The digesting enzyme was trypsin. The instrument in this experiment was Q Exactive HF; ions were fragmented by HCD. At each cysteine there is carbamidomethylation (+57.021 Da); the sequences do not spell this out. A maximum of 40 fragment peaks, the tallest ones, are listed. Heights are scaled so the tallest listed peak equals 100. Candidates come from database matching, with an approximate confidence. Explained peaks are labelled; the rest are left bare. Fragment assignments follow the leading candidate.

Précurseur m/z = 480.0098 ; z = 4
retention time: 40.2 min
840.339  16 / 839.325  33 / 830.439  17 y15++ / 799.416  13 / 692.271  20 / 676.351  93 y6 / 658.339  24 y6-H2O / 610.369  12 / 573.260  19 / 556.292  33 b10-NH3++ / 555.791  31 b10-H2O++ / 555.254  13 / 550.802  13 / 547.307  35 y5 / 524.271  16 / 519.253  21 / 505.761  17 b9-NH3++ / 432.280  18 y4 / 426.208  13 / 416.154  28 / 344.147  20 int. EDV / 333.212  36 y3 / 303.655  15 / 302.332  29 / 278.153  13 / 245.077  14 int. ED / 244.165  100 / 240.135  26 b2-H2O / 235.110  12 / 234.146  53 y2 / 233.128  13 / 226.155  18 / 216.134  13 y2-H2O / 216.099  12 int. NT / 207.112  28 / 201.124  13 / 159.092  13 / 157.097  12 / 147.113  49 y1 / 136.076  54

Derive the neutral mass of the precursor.
Result 1916.010 Da; calc: (m/z − 1.00728) × 4.

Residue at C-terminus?
That is lysine (K).

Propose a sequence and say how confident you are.
KEAEDKIVNTLEDVVSK
Est. probability: 99%

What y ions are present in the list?
y1, y2, y3, y4, y5, y6 and y15.

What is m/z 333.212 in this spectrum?
m/z 333.212, ion y3, the last 3 residues (VSK), charge 1+.

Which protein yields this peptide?
Beta-giardin (QR46_3382, A0A132NR71), residues 255 to 271.